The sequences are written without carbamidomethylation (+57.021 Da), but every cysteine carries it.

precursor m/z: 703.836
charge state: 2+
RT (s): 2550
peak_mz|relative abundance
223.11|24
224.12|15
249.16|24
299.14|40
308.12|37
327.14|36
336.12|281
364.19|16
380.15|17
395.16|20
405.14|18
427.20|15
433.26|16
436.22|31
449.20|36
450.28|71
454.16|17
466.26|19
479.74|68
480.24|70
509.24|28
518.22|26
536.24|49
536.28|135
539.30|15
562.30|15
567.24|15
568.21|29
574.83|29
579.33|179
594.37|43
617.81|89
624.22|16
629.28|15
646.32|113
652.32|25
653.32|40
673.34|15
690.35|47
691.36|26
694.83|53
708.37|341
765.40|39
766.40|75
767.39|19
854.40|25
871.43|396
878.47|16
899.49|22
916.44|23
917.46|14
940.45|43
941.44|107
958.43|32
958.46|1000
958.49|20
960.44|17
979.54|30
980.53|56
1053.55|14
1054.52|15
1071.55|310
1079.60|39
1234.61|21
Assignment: DGYISYEEFKR
Assignment confidence: secure
Mods: none | Chemical formula: C64H91N15O21 | Calculated mass: 1405.6514 Da | Bonds covered: 8 of 10 | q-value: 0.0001 | Observed mass: 1405.657 Da
Fragment ions:
* 308.12 = a3+
* 336.12 = b3+
* 380.15 = int. SYE
* 433.26 = y3-NH3+
* 436.22 = y6++
* 449.20 = b4+
* 450.28 = y3+
* 479.74 = y7++
* 480.24 = y7++ 13C
* 518.22 = b5-H2O+
* 536.24 = b5+
* 536.28 = y8++
* 562.30 = y4-NH3+
* 579.33 = y4+
* 617.81 = y9++
* 646.32 = y10++
* 690.35 = y5-H2O+
* 694.83 = prec-H2O++
* 708.37 = y5+
* 854.40 = y6-NH3+
* 871.43 = y6+
* 940.45 = y7-H2O+
* 941.44 = y7-NH3+
* 958.46 = y7+
* 1053.55 = y8-H2O+
* 1054.52 = y8-NH3+
* 1071.55 = y8+
* 1234.61 = y9+
Looks chimeric with: YYVTIIDAPGHR [z=2] - y4+ 466.26, y6+ 652.32, y7+ 765.40, y9+ 979.54

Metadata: The sample is from Adineta vaga. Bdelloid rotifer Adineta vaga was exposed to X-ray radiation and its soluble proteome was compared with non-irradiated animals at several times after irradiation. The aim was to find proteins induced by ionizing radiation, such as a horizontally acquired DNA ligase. Conditions of this sample: material: whole animal soluble protein extract. Protein digestion was performed with trypsin. MS/MS acquired on timsTOF Pro.